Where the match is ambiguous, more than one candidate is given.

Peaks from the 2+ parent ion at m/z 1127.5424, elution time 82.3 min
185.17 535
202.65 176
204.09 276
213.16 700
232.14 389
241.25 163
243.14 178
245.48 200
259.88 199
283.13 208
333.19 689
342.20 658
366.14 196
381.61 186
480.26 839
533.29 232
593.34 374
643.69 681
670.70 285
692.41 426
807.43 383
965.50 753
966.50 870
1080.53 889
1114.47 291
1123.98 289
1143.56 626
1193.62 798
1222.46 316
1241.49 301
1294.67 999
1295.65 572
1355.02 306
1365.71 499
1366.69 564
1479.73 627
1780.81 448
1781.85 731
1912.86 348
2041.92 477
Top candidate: IVEMGDENATLDGTDVLFTGR selected as M+1 65% / IVEMGDEN(deam)ATLDGTDVLFTGR 15%
Measured neutral mass: 2253.070 Da (M+1 peak)
What each peak is (best match):
1294.67: y12
1080.53: y10
966.50: y9 iso1
480.26: y4
1193.62: y11
965.50: y9
213.16: b2
333.19: y3
342.20: b3
1479.73: y14
185.17: a2
1365.71: y13
1780.81: y17
692.41: y6
232.14: y2
807.43: y7
593.34: y5

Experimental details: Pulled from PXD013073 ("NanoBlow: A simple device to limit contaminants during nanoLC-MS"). Source species: Mus musculus. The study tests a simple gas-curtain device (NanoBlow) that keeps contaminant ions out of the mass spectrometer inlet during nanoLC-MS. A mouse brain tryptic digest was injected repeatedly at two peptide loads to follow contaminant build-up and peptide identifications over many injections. Experimental condition: material: brain tryptic digest; dose: 100 ng peptide injected. Peptides were generated by digestion with trypsin. Mass spectrometer Q Exactive, fragmentation HCD.